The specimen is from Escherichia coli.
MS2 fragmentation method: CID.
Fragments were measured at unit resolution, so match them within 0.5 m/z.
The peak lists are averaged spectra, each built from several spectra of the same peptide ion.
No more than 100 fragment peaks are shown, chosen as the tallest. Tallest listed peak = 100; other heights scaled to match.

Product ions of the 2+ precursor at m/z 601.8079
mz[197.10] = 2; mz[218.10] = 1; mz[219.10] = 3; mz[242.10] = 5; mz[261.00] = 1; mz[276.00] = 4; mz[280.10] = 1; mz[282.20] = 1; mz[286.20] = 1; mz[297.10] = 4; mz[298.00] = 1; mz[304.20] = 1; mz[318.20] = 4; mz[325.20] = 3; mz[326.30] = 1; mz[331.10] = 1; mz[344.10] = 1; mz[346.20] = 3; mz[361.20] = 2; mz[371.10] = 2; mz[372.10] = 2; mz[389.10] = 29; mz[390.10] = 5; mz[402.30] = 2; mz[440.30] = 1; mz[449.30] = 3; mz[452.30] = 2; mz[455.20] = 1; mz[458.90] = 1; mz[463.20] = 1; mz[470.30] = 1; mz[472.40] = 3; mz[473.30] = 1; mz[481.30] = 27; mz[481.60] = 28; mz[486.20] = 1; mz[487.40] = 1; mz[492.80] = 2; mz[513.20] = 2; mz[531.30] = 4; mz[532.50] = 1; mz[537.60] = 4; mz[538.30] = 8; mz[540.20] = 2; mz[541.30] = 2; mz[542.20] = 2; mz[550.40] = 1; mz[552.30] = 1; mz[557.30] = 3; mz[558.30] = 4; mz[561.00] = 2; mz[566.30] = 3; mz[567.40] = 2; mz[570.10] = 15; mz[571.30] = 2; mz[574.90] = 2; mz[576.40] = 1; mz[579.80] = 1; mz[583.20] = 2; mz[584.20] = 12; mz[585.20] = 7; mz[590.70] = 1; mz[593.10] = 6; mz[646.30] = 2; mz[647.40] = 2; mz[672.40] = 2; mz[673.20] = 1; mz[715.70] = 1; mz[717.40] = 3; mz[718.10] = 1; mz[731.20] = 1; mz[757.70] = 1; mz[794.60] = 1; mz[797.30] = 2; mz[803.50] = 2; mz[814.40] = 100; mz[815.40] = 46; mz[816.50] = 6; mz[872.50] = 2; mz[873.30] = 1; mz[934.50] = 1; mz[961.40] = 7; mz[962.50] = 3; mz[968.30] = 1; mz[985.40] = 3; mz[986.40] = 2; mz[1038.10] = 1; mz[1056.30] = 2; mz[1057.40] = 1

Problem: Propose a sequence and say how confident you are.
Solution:
- AGLM(+15.99)PADEAIAK, probability 0.99

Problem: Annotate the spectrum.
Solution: 242.10 (b3), 389.10 (b4), 390.10 (b4 isotope), 481.60 (y9++), 531.30 (y5), 540.20 (b6-NH3), 557.30 (b6), 566.30 (y11++), 646.30 (y6), 717.40 (y7), 814.40 (y8), 815.40 (y8 isotope), 961.40 (y9), 962.50 (y9 isotope), 985.40 (b10), 986.40 (b10 isotope)